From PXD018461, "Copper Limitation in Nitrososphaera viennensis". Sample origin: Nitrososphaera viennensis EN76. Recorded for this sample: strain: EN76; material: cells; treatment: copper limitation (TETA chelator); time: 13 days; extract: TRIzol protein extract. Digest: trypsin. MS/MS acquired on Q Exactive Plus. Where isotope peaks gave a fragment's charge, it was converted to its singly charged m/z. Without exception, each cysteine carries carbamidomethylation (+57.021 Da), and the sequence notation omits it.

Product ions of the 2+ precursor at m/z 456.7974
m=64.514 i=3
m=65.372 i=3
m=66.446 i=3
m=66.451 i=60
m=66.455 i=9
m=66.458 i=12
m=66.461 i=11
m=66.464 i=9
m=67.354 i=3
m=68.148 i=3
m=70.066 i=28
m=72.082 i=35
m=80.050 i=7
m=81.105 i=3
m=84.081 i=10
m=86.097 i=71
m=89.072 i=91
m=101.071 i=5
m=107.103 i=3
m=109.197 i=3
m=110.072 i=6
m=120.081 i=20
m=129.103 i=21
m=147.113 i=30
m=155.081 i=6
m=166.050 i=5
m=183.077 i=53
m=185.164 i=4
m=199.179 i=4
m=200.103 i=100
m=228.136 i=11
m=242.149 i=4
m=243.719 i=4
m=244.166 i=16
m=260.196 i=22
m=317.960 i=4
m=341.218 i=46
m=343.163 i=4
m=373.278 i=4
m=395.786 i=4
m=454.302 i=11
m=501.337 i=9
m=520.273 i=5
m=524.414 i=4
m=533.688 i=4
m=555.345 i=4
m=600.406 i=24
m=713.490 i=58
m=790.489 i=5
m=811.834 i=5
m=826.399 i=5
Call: AQLVQLLK (confidence 0.99)
Elemental formula: C42H77N11O11 | Monoisotopic mass: 911.5804 Da | Mass error: -0.2 ppm | Matched intensity: 59% | Bonds covered: 6 of 7 | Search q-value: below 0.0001 | Protein: Putative alcohol dehydrogenase protein (adh3, A0A060HJ48) | Stretches of unproven order: A1-Q2
Annotation:
m=64.514 i=3 [?]
m=65.372 i=3 [?]
m=66.446 i=3 [?]
m=66.451 i=60 [?]
m=66.455 i=9 [?]
m=66.458 i=12 [?]
m=66.461 i=11 [?]
m=66.464 i=9 [?]
m=67.354 i=3 [?]
m=68.148 i=3 [?]
m=70.066 i=28 [?]
m=72.082 i=35 [imm(V)]
m=80.050 i=7 [?]
m=81.105 i=3 [?]
m=84.081 i=10 [imm(K-NH3)]
m=86.097 i=71 [imm(L/I)]
m=89.072 i=91 [?]
m=101.071 i=5 [imm(Q)]
m=107.103 i=3 [?]
m=109.197 i=3 [?]
m=110.072 i=6 [?]
m=120.081 i=20 [?]
m=129.103 i=21 [y1-H2O]
m=147.113 i=30 [y1]
m=155.081 i=6 [?]
m=166.050 i=5 [?]
m=183.077 i=53 [b2-NH3]
m=185.164 i=4 [?]
m=199.179 i=4 [?]
m=200.103 i=100 [b2]
m=228.136 i=11 [int(VQ)]
m=242.149 i=4 [int(QL)]
m=243.719 i=4 [?]
m=244.166 i=16 [?]
m=260.196 i=22 [y2]
m=317.960 i=4 [?]
m=341.218 i=46 [int(QLV)]
m=343.163 i=4 [?]
m=373.278 i=4 [y3]
m=395.786 i=4 [?]
m=454.302 i=11 [int(LVQL)]
m=501.337 i=9 [y4]
m=520.273 i=5 [?]
m=524.414 i=4 [?]
m=533.688 i=4 [?]
m=555.345 i=4 [?]
m=600.406 i=24 [y5]
m=713.490 i=58 [y6]
m=790.489 i=5 [?]
m=811.834 i=5 [?]
m=826.399 i=5 [?]